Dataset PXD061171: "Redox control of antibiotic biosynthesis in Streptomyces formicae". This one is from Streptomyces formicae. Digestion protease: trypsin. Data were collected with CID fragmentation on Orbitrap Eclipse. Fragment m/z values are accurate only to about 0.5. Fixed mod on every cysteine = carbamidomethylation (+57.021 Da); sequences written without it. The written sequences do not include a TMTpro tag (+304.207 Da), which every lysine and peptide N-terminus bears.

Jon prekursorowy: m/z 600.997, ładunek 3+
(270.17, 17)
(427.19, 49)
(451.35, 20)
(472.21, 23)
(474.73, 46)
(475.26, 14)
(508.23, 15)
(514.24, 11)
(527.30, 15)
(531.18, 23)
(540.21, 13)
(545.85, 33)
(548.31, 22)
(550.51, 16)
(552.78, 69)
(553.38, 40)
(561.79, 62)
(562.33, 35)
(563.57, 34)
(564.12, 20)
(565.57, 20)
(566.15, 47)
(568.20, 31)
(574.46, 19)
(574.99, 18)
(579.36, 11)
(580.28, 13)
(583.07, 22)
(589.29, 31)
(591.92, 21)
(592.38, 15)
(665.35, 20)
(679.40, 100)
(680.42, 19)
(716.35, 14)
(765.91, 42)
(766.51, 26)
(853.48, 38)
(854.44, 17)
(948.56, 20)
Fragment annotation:
y(4)	472.21
y(8)	853.48
y(8)++	427.19
y(11)++ +PAT	561.79
b(4)	679.40
b(7) +PAT	948.56
b(7)++	474.73
b(11)++	665.35
a(2)	451.35
b(3) or b(9)++	580.28
b(4) 13C	680.42
y(8) 13C	854.44
Proposed peptide: SSTVPATPNGLPAER
Confidence in the match: good, 90%
Share of listed intensity explained: 38%; Cleavages seen: 3 of 14; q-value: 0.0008; Protein match: Putative cytochrome P450 hydroxylase (KY5_3091c, A0A291Q8T4); Location: 2-16; Stretches of unproven order: S1-V4, P5-T7, P8-L11, P12-R15